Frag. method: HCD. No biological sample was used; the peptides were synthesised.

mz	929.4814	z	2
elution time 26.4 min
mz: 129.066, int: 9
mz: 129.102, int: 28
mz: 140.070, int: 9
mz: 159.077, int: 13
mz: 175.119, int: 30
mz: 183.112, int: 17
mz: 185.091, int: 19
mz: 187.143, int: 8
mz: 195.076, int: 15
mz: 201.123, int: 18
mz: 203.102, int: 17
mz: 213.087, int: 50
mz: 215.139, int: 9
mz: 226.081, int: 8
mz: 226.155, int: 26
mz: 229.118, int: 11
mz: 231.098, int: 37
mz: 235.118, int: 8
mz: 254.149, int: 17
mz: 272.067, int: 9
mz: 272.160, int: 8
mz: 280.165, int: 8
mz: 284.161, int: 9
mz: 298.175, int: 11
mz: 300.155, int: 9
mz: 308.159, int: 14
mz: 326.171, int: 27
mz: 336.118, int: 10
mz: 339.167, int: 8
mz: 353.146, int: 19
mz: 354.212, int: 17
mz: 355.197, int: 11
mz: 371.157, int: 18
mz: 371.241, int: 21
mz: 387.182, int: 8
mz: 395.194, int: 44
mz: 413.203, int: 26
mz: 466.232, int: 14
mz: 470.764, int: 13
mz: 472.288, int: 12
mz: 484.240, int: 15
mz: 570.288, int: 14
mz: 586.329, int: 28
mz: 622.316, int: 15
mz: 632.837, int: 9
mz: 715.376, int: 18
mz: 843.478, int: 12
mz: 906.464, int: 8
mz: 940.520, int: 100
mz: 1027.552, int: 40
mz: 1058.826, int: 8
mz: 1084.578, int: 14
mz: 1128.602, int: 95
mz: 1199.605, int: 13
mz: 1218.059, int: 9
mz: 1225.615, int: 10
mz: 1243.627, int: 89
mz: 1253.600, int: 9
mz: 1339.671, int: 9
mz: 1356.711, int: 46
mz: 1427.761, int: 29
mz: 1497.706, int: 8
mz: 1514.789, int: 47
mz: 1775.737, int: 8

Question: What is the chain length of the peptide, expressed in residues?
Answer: Number of residues: 17.

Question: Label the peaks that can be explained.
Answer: 175.119 -> y1+ +R | 371.241 -> y3+ +PV | 472.288 -> y4+ +T | 586.329 -> y5+ +N | 715.376 -> y6+ +E | 940.520 -> y8+ +PK | 470.764 -> y8++ | 1027.552 -> y9+ +S | 1128.602 -> y10+ +T | 1243.627 -> y11+ +D | 622.316 -> y11++ | 1356.711 -> y12+ +I | 1427.761 -> y13+ +A | 1514.789 -> y14+ +S | 231.098 -> b2+ +ET | 354.212 -> y3-NH3+ | 1225.615 -> y11-H2O+ | 213.087 -> b2-H2O+ | 326.171 -> b3-H2O+ | 413.203 -> b4-H2O+ | 484.240 -> b5-H2O+ | 203.102 -> a2+ | 159.077 -> int(SA) | 183.112 -> int(IS-H2O) | 185.091 -> int(SP) | 187.143 -> int(TI-CO) | 201.123 -> int(IS) | 215.139 -> int(TI) | 226.155 -> int(PK) | 229.118 -> int(ID) | 254.149 -> int(ISA-H2O) | 272.160 -> int(ISA) | 280.165 -> int(TPV-H2O) | 298.175 -> int(TPV) | 300.155 -> int(AID) | 355.197 -> int(PKE) | 570.288 -> int(PKENT)

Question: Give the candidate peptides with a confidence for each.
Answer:
1. ETISAIDTSPKENTPVR, probability 99%